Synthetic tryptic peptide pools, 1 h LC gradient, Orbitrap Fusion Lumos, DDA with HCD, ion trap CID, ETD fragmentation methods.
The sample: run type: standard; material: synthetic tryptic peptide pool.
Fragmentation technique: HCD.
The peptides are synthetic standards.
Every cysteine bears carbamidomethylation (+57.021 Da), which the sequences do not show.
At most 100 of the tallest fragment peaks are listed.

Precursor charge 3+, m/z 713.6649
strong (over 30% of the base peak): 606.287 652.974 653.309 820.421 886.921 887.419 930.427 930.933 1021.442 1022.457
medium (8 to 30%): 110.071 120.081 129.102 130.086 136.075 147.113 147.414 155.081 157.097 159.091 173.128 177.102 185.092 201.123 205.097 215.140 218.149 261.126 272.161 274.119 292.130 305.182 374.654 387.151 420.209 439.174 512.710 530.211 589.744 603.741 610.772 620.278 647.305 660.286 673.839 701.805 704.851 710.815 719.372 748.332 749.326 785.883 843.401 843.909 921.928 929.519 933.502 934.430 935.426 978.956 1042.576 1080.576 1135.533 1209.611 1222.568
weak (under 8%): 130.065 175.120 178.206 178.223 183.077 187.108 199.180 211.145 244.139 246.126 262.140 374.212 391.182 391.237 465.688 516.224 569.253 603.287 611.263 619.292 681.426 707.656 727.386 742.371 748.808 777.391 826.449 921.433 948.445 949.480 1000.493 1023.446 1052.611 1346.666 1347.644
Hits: {"(pyro)-QAPSSDSHHEFLTLWDSAK": "secure"}
PTMs: cyclisation to pyroglutamate on the N-terminus
Explained intensity: 60%
Backbone bonds with an ion: 17 of 18
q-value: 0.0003
Neutral mass: 2137.973 Da
Stretches of unproven order: Q1-A2
Fragment ions:
m/z 110.07: immonium H
m/z 120.08: immonium F
m/z 129.10: y1-H2O
m/z 130.09: y1-NH3
m/z 147.11: y1
m/z 155.08: a2
m/z 159.09: immonium W
m/z 183.08: b2
m/z 201.12: y2-NH3
m/z 218.15: y2
m/z 305.18: y3
m/z 387.15: PSSD internal
m/z 420.21: y4
m/z 465.69: b9(2+)
m/z 530.21: b10(2+)
m/z 603.74: b11(2+)
m/z 606.29: y5
m/z 652.97: y17(3+)
m/z 653.31: y17(3+) 13C
m/z 660.29: b12(2+)
m/z 673.84: y11(2+)
m/z 701.81: b13-H2O(2+)
m/z 707.66: p-H2O(3+)
m/z 710.82: b13(2+)
m/z 719.37: y6
m/z 742.37: y12(2+)
m/z 785.88: y13(2+)
m/z 820.42: y7
m/z 843.40: y14(2+)
m/z 843.91: y14(2+) 13C
m/z 886.92: y15(2+)
m/z 887.42: y15(2+) 13C
m/z 921.43: y16-H2O(2+)
m/z 921.93: y16-NH3(2+)
m/z 930.43: y16(2+)
m/z 930.93: y16(2+) 13C
m/z 933.50: y8
m/z 978.96: y17(2+)
m/z 1080.58: y9
m/z 1209.61: y10
m/z 1346.67: y11